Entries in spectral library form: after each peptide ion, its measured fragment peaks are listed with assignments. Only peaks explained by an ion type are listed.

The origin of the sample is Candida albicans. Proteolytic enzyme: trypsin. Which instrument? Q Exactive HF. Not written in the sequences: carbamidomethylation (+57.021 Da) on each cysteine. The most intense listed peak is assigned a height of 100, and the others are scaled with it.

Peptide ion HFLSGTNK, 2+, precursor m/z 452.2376
1. 120.081 7 "F immonium"
2. 129.102 59 "y1-18"
3. 130.086 15 "y1-17"
4. 147.113 21 "y1"
5. 228.098 3 "internal SGT-18"
6. 243.145 4 "y2-18"
7. 244.129 11 "y2-17"
8. 246.108 3 "internal SGT"
9. 257.139 78 "a2"
10. 261.156 23 "y2"
11. 285.134 100 "b2"
12. 345.177 2 "y3-17"
13. 348.191 3 "internal FLS"
14. 360.151 3 "internal SGTN"
15. 362.203 7 "y3"
16. 380.208 38 "b3-18"
17. 398.218 16 "b3"
18. 401.214 3 "y4-18"
19. 419.224 13 "y4"
20. 443.232 12 "parent-18^2"
21. 443.728 8 "parent-17^2"
22. 467.240 6 "b4-18"
23. 485.250 7 "b4"
24. 488.247 7 "y5-18"
25. 489.225 3 "y5-17"
26. 506.257 33 "y5"
27. 524.261 4 "b5-18"
28. 542.272 9 "b5"
29. 601.330 9 "y6-18"
30. 602.319 4 "y6-17"
31. 615.325 5 "a6"
32. 619.340 72 "y6"
33. 625.309 15 "b6-18"
34. 643.319 12 "b6"
35. 739.351 5 "b7-18"
36. 740.336 5 "b7-17"
37. 748.398 7 "y7-18"
38. 749.385 6 "y7-17"
39. 757.362 9 "b7"
40. 766.409 69 "y7"
Chance of being right: 99%

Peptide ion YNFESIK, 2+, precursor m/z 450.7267
1. 120.081 19 "F immonium"
2. 129.102 46 "y1-18"
3. 130.086 8 "y1-17"
4. 136.075 100 "Y immonium"
5. 147.112 21 "y1"
6. 173.128 5 "internal SI-28"
7. 201.123 6 "internal SI"
8. 250.118 5 "a2"
9. 260.196 13 "y2"
10. 261.086 7 "b2-17"
11. 277.117 5 "internal FE"
12. 278.113 8 "b2"
13. 347.227 14 "y3"
14. 364.149 7 "internal FES"
15. 476.271 10 "y4"
16. 623.337 33 "y5"
17. 720.354 20 "y6-17"
18. 737.380 29 "y6"
Chance of being right: 99%

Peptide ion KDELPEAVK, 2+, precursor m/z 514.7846
1. 129.102 60 "y1-18"
2. 130.086 19 "y1-17"
3. 147.113 40 "y1"
4. 226.118 9 "b2-18"
5. 227.102 15 "b2-17"
6. 244.129 13 "b2"
7. 246.181 11 "y2"
8. 298.139 21 "internal PEA"
9. 317.218 18 "y3"
10. 355.160 2 "b3-18"
11. 356.145 8 "b3-17"
12. 358.160 3 "internal DEL"
13. 373.171 4 "b3"
14. 392.195 3 "b7^2"
15. 397.207 13 "internal PEAV"
16. 446.258 3 "y4"
17. 458.261 4 "a4"
18. 469.229 6 "b4-17"
19. 486.255 12 "b4"
20. 505.781 3 "parent-18^2"
21. 506.271 62 "parent-17^2"
22. 525.303 3 "y5-18"
23. 543.313 58 "y5"
24. 656.397 13 "y6"
25. 695.325 4 "b6-17"
26. 712.349 12 "b6"
27. 755.391 5 "a7"
28. 765.378 4 "b7-18"
29. 766.361 4 "b7-17"
30. 767.427 5 "y7-18"
31. 783.386 23 "b7"
32. 785.440 32 "y7"
33. 854.463 3 "a8"
34. 864.445 3 "b8-18"
35. 865.428 5 "b8-17"
36. 882.454 22 "b8"
37. 900.465 100 "y8"
Chance of being right: 99%

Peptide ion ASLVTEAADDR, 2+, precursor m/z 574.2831
1. 131.081 2 "a2"
2. 141.066 2 "b2-18"
3. 159.076 5 "b2"
4. 173.128 5 "internal SL-28"
5. 175.119 11 "y1"
6. 185.165 8 "internal LV-28"
7. 201.123 7 "internal SL"
8. 213.160 4 "internal LV"
9. 231.097 2 "internal TE"
10. 254.150 42 "b3-18"
11. 272.160 19 "b3"
12. 273.118 1 "y2-17"
13. 290.145 17 "y2"
14. 300.191 2 "internal SLV"
15. 302.134 2 "internal TEA"
16. 343.233 6 "a4"
17. 371.228 6 "b4"
18. 373.171 1 "internal TEAA"
19. 389.171 2 "y7^2"
20. 405.172 4 "y3"
21. 429.701 2 "y8-18^2"
22. 454.265 2 "b5-18"
23. 472.276 1 "b5"
24. 476.209 9 "y4"
25. 486.242 2 "y9-18^2"
26. 486.743 2 "y9-18^2 iso1"
27. 529.760 1 "y10-18^2"
28. 547.246 21 "y5"
29. 583.308 1 "b6-18"
30. 658.279 3 "y6-18"
31. 676.288 21 "y6"
32. 759.321 2 "y7-18"
33. 777.336 100 "y7"
34. 858.391 1 "y8-18"
35. 876.404 35 "y8"
36. 989.486 6 "y9"
37. 1076.515 1 "y10"
Chance of being right: 99%

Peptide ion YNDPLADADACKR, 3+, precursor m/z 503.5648
1. 136.076 100 "Y immonium"
2. 159.076 3 "internal AD-28"
3. 175.119 9 "y1"
4. 183.149 20 "internal PL-28"
5. 185.092 5 "internal DP-28"
6. 187.071 4 "internal AD"
7. 211.144 15 "internal PL"
8. 213.087 7 "internal DP"
9. 230.077 5 "internal ND"
10. 250.118 7 "a2"
11. 261.087 11 "b2-17"
12. 267.644 4 "y4^2"
13. 278.113 19 "b2"
14. 282.181 6 "internal PLA"
15. 300.154 2 "internal LAD"
16. 303.214 3 "y2"
17. 325.158 3 "y5^2"
18. 326.171 11 "internal DPL"
19. 327.130 4 "internal NDP"
20. 360.676 10 "y6^2"
21. 372.853 5 "y10^3"
22. 376.113 11 "b3-17"
23. 393.140 12 "b3"
24. 397.208 13 "internal DPLA"
25. 418.189 10 "y7^2"
26. 453.708 21 "y8^2"
27. 463.242 6 "y3"
28. 473.166 3 "b4-17"
29. 510.250 23 "y9^2"
30. 534.281 17 "y4"
31. 549.769 2 "y10-18^2"
32. 550.269 3 "y10-18^2 iso1"
33. 558.776 76 "y10^2"
34. 583.270 4 "internal PLADAD"
35. 607.283 3 "y11-18^2"
36. 616.289 21 "y11^2"
37. 649.307 17 "y5"
38. 664.798 7 "y12-17^2"
39. 673.310 10 "y12^2"
40. 720.344 25 "y6"
41. 817.360 2 "y7-18"
42. 835.371 44 "y7"
43. 888.398 2 "y8-18"
44. 906.408 55 "y8"
45. 1019.493 16 "y9"
46. 1116.548 4 "y10"
Chance of being right: 99%